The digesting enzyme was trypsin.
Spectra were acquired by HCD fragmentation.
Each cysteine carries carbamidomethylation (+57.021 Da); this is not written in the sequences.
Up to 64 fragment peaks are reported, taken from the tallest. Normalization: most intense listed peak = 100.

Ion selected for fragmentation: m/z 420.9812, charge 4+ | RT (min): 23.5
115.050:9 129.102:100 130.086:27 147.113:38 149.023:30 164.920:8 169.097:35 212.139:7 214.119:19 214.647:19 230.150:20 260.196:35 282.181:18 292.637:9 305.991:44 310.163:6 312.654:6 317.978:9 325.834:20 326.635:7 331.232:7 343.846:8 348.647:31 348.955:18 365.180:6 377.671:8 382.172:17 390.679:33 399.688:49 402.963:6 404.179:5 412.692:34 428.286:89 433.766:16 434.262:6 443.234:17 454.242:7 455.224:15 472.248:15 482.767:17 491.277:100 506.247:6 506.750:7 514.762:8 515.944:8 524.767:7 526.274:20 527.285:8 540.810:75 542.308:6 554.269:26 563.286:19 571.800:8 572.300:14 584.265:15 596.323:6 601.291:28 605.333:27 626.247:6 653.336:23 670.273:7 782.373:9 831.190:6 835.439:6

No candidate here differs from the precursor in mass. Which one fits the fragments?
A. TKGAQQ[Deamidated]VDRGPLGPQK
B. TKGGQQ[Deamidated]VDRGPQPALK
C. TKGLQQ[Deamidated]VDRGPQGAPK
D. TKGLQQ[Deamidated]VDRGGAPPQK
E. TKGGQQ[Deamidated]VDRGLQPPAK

Selected: B, TKGGQQ[Deamidated]VDRGPQPALK. Counting the matched b and y ions gives 3 for A, 15 for B, 3 for C, 3 for D and 10 for E.

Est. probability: 0.98
What each peak is:
- 147.113: y(1)
- 260.196: y(2)
- 331.232: y(3)
- 428.286: y(4)
- 214.647: y(4)++
- 433.766: y(8)++
- 491.277: y(9)++
- 540.810: y(10)++
- 605.333: y(11)++
- 527.285: y(15)+++
- 230.150: b(2)
- 472.248: b(5)
- 601.291: b(6)
- 514.762: b(10)++
- 563.286: b(11)++
- 129.102: y(1)-H2O
- 130.086: y(1)-NH3
- 482.767: y(9)-NH3++
- 596.323: y(11)-H2O++
- 212.139: b(2)-H2O
- 454.242: b(5)-H2O
- 455.224: b(5)-NH3
- 584.265: b(6)-NH3
- 292.637: b(6)-NH3++
- 399.688: b(8)-NH3++
- 506.247: b(10)-NH3++
- 115.050: int. GG
- 169.097: int. PA
- 282.181: int. PAL
- 506.750: b(10)-NH3++ iso1